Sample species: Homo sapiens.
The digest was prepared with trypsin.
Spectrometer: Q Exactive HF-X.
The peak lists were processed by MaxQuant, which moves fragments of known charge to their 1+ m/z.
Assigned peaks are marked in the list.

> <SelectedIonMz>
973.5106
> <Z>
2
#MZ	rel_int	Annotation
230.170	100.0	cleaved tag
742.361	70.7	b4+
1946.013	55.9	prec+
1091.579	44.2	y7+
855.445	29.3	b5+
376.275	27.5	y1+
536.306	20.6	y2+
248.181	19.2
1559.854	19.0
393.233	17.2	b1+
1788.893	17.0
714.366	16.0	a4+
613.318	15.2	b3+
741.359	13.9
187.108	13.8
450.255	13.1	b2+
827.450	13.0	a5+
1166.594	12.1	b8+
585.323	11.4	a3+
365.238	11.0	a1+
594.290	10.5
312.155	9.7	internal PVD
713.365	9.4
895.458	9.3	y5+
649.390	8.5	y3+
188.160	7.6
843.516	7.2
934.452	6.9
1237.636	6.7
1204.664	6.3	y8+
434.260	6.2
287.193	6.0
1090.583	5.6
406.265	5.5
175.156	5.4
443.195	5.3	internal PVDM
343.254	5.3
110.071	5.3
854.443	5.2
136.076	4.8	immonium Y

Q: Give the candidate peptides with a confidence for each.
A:
- (+229.16)-YGYEIPVDMLC(+57.02)K(+229.16) (firm)